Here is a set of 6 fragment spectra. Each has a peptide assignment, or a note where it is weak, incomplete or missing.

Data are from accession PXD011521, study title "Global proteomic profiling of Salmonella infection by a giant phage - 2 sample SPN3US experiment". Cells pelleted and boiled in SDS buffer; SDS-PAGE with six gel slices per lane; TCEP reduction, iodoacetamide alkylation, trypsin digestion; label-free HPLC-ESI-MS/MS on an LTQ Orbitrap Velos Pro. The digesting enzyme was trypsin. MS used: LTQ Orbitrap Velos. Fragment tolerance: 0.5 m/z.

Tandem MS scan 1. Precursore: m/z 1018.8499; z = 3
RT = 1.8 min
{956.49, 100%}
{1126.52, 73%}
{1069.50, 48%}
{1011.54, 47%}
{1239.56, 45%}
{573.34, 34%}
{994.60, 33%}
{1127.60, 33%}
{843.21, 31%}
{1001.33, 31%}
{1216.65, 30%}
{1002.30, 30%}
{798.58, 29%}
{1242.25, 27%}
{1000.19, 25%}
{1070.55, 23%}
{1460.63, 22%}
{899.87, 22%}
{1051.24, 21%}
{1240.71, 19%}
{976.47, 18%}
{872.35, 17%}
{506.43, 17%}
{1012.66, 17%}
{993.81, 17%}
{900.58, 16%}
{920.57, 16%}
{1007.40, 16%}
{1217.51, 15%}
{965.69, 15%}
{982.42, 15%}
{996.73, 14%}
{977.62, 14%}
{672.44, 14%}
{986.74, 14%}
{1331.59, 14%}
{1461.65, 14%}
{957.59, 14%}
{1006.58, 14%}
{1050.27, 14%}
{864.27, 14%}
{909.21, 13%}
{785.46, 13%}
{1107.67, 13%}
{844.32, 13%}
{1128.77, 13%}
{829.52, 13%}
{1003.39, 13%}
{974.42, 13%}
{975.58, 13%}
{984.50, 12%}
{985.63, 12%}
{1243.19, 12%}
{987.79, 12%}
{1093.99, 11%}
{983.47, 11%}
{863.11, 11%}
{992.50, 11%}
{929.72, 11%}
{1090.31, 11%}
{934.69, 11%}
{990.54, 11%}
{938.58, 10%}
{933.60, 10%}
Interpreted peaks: 573.34 y5 | 672.44 y6 | 785.46 y7 | 1011.54 y9 | 506.43 y9 2+ | 1126.52 y10 | 1239.56 y11 | 798.58 y15 2+ | 863.11 y16 2+ | 920.57 y17 2+ | 872.35 b16 2+ | 1127.60 y10 iso1 | 1240.71 y11 iso1
Best match: ALAMEPEVLLFDEPTSALDPELVGEVLR isolated at M+1
Confidence in the match: 25%
Runners-up: none
Measured neutral mass: 3053.528 Da (M+1 peak)

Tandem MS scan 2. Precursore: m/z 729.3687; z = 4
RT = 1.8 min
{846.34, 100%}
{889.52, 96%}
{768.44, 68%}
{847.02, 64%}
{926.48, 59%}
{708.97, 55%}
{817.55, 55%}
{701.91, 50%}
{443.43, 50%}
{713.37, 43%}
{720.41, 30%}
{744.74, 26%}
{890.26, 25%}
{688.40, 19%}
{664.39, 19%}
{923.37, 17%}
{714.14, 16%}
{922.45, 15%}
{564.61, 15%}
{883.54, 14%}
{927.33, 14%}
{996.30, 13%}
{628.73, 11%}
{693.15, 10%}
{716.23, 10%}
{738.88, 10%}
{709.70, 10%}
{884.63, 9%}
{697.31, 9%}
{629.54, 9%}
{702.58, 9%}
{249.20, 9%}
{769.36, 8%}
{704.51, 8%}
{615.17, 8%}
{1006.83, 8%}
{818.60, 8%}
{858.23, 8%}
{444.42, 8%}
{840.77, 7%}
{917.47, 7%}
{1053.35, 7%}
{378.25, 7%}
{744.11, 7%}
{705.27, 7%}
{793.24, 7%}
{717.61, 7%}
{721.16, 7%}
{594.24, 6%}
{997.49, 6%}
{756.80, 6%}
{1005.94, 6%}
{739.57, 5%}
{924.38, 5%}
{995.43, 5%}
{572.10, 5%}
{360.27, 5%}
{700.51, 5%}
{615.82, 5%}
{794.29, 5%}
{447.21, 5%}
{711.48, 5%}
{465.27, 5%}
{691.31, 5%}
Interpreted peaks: 443.43 y8 2+ | 564.61 y10 2+ | 693.15 y12 2+ | 922.45 y16 2+ | 615.17 y16 3+ | 664.39 y17 3+ | 701.91 y18 3+ | 744.74 y19 3+ | 768.44 y20 3+ | 817.55 y21 3+ | 846.34 y22 3+ | 889.52 y23 3+ | 249.20 b2 | 378.25 b3 | 465.27 b4 | 708.97 b12 2+ | 360.27 b3-H2O | 447.21 b4-H2O | 594.24 b5-H2O
Best match: M(ox)TESFAQLFEESLKEIETRPGSIVR isolated at M+1
Confidence in the match: 85%
Runners-up: none
Measured neutral mass: 2913.446 Da (M+1 peak) | Residues whose order the peaks leave open: M1-T2, E10-S12, K14-E15, I16-E17, T18-R25

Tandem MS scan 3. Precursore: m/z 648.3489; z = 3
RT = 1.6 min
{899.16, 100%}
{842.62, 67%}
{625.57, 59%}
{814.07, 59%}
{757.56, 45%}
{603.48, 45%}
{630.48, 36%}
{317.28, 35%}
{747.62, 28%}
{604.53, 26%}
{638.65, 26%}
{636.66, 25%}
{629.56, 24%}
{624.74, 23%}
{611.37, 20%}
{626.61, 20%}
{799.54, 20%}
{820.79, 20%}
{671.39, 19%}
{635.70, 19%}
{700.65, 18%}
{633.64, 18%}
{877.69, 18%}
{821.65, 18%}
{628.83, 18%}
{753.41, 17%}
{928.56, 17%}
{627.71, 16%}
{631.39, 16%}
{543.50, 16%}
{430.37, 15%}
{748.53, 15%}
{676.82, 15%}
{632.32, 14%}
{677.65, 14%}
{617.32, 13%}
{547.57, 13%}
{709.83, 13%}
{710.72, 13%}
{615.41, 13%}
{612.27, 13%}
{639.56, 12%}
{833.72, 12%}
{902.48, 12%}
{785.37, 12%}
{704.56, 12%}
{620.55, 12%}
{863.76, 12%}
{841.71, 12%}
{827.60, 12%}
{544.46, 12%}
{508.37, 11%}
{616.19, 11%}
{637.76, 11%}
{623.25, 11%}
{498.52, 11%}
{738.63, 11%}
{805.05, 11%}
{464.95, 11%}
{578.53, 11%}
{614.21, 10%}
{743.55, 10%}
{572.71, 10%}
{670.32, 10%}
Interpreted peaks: 317.28 y3 | 430.37 y4 | 543.50 y5 | 671.39 y6 | 799.54 y7 | 928.56 y8 | 902.48 b9 | 508.37 b10 2+ | 757.56 b14 2+ | 814.07 b15 2+ | 842.62 b16 2+ | 899.16 b17 2+ | 611.37 b6-H2O
Best match: (ac)-LGDTSLSEGLEQQLLGLK
Confidence in the match: 25%
Runners-up: none
Measured neutral mass: 1942.025 Da

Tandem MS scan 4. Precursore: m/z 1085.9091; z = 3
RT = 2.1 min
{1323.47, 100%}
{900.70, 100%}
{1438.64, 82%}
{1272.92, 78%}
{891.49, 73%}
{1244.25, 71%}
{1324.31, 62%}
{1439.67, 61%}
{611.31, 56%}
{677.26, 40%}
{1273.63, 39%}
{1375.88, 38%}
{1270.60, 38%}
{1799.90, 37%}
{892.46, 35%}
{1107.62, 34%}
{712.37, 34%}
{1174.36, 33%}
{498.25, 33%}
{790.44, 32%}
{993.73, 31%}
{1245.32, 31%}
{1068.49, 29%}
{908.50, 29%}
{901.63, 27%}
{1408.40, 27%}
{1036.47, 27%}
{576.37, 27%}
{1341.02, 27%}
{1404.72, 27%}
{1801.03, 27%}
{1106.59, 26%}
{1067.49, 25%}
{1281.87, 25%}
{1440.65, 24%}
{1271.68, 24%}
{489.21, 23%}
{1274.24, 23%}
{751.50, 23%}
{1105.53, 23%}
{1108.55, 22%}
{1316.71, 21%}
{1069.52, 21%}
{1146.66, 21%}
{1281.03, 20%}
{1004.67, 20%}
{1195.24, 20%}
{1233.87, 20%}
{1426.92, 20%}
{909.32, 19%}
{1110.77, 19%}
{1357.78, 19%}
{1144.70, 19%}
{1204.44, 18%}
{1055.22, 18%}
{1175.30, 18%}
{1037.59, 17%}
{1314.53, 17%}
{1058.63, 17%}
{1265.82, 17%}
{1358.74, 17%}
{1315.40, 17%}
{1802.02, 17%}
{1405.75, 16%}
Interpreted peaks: 489.21 y4 | 576.37 y5 | 677.26 y6 | 790.44 y7 | 891.49 y8 | 1004.67 y9 | 1105.53 y10 | 1404.72 y13 | 1799.90 y17 | 900.70 y17 2+ | 993.73 y19 2+ | 1110.77 y21 2+ | 1244.25 y24 2+ | 1272.92 y25 2+ | 1323.47 y26 2+ | 1408.40 y28 2+ | 498.25 b5 | 611.31 b6 | 712.37 b7 | 1036.47 b11 | 1107.62 b12 | 1270.60 b13 | 1357.78 b14 | 1233.87 b25 2+ | 1341.02 b27 2+ | 1174.36 b24-H2O 2+ | 892.46 y8 iso1 | 1037.59 b11 iso1 | 1108.55 b12 iso1 | 1271.68 b13 iso1 | 1358.74 b14 iso1 | 1405.75 y13 iso1 | 1801.03 y17 iso1
Best match: (fo)-LEVAGITGPVAAYSVPANIGELTLTLTSEVNK
Confidence in the match: 85%
Runners-up: none
Mass error: -7.1 ppm | Measured neutral mass: 3254.705 Da | Residues whose order the peaks leave open: L1-A4, P9-A11, P16-I19, G20-L22, E29-K32

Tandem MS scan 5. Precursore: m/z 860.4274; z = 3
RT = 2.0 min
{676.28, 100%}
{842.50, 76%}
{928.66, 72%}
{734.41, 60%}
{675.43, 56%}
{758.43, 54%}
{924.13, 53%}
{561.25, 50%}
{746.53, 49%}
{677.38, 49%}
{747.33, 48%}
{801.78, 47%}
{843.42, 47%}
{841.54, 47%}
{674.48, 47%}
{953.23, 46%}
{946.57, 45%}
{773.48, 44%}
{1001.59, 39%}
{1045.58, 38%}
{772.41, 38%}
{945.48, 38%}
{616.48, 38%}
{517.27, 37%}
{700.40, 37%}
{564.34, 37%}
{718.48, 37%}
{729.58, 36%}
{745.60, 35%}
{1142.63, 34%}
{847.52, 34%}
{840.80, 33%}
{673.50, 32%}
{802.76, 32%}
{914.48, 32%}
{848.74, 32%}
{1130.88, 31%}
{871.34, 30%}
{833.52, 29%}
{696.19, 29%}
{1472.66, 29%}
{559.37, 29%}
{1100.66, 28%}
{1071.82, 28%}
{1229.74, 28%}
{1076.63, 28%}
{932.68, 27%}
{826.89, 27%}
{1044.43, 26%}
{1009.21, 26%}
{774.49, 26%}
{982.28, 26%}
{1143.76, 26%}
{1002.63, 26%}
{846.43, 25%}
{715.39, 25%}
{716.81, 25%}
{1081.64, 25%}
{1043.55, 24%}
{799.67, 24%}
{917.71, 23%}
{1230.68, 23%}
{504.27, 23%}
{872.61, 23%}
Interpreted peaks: 504.27 y4 | 561.25 y5 | 676.28 y6 | 747.33 y7 | 846.43 y8 | 833.52 y15 2+ | 700.40 b7 | 914.48 b9 | 1043.55 b10 | 696.19 b13 2+ | 745.60 b14 2+ | 801.78 b15 2+ | 677.38 y6 iso1
Best match: LDIATGETIEFAEVLMVAN(deam)GEEVK
Confidence in the match: 60%
Runners-up: none
Measured neutral mass: 2578.260 Da

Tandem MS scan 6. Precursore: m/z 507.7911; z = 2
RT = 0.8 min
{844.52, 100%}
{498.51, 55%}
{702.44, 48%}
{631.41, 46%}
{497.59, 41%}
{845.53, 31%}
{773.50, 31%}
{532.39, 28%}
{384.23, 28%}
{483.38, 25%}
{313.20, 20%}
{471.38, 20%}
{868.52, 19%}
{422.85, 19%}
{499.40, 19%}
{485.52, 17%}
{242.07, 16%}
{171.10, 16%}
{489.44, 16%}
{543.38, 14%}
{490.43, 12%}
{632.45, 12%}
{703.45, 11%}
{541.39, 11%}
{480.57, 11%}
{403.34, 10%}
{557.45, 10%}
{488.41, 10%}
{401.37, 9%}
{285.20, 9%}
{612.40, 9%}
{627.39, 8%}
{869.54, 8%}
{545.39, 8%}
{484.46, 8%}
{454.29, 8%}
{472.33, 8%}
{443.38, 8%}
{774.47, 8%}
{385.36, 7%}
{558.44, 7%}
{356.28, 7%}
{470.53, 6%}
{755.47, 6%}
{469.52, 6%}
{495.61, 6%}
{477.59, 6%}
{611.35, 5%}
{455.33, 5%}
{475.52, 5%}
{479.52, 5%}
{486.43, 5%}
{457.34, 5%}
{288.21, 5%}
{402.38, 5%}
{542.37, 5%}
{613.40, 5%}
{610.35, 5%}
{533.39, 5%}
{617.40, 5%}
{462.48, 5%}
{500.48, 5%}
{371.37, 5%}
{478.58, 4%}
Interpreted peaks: 403.34 y3 | 532.39 y4 | 631.41 y5 | 702.44 y6 | 773.50 y7 | 844.52 y8 | 422.85 y8 2+ | 171.10 b2 | 242.07 b3 | 313.20 b4 | 384.23 b5 | 483.38 b6 | 612.40 b7 | 868.52 b9 | 285.20 a4 | 356.28 a5 | 498.51 precursor-H2O 2+ | 484.46 b6 iso1 | 533.39 y4 iso1 | 632.45 y5 iso1 | 703.45 y6 iso1 | 774.47 y7 iso1 | 845.53 y8 iso1 | 869.54 b9 iso1
Best match: AVAAAVEE(me)LK
Confidence in the match: 85%
Runners-up: none
Mass error: -7.9 ppm | Measured neutral mass: 1013.568 Da | Residues whose order the peaks leave open: A1-V2, E8-L9